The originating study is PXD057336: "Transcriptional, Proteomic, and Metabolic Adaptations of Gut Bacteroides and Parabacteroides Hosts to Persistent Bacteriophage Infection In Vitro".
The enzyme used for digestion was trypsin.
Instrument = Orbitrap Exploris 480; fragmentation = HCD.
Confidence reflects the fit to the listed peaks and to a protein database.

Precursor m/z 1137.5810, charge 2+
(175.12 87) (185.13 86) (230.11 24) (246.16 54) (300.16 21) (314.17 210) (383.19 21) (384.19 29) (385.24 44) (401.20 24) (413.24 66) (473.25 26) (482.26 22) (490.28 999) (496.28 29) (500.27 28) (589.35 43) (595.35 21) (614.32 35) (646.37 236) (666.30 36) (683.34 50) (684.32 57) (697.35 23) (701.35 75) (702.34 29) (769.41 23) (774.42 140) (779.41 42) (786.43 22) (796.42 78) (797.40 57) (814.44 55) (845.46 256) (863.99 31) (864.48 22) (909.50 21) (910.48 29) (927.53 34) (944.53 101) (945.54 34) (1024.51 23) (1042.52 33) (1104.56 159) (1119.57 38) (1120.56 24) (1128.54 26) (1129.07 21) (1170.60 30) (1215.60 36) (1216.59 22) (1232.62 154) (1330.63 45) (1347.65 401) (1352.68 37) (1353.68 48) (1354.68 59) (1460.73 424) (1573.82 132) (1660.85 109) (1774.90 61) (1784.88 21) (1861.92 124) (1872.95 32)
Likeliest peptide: LAEVSNSIIDQC(+57.02)VAQGVPFAR - secure, 99%
PTMs: carbamidomethylation on C12 | Theoretical neutral mass: 2273.1474 Da | Share of listed intensity explained: 86% | Backbone bonds with an ion: 18 of 20 | Neutral mass: 2273.147 Da | Order not shown by the fragments: L1-A2, P18-F19
Labelled peaks:
(175.12 87) [y(1)+] (185.13 86) [b(2)+] (230.11 24) [?] (246.16 54) [y(2)+] (300.16 21) [internal AEV] (314.17 210) [b(3)+] (383.19 21) [?] (384.19 29) [?] (385.24 44) [a(4)+] (401.20 24) [?] (413.24 66) [b(4)+] (473.25 26) [y(4)-NH3+] (482.26 22) [b(5)-H2O+] (490.28 999) [y(4)+] (496.28 29) [?] (500.27 28) [b(5)+] (589.35 43) [y(5)+] (595.35 21) [?] (614.32 35) [b(6)+] (646.37 236) [y(6)+] (666.30 36) [?] (683.34 50) [b(7)-H2O+] (684.32 57) [b(7)-NH3+] (697.35 23) [?] (701.35 75) [b(7)+] (702.34 29) [?] (769.41 23) [?] (774.42 140) [y(7)+] (779.41 42) [?] (786.43 22) [a(8)+] (796.42 78) [b(8)-H2O+] (797.40 57) [b(8)-NH3+] (814.44 55) [b(8)+] (845.46 256) [y(8)+] (863.99 31) [?] (864.48 22) [?] (909.50 21) [b(9)-H2O+] (910.48 29) [b(9)-NH3+] (927.53 34) [?] (944.53 101) [y(9)+] (945.54 34) [?] (1024.51 23) [?] (1042.52 33) [?] (1104.56 159) [y(10)+] (1119.57 38) [?] (1120.56 24) [?] (1128.54 26) [?] (1129.07 21) [p-NH3++] (1170.60 30) [b(11)+] (1215.60 36) [y(11)-NH3+] (1216.59 22) [?] (1232.62 154) [y(11)+] (1330.63 45) [b(12)+] (1347.65 401) [y(12)+] (1352.68 37) [?] (1353.68 48) [?] (1354.68 59) [?] (1460.73 424) [y(13)+] (1573.82 132) [y(14)+] (1660.85 109) [y(15)+] (1774.90 61) [y(16)+] (1784.88 21) [b(17)+] (1861.92 124) [y(17)+] (1872.95 32) [?]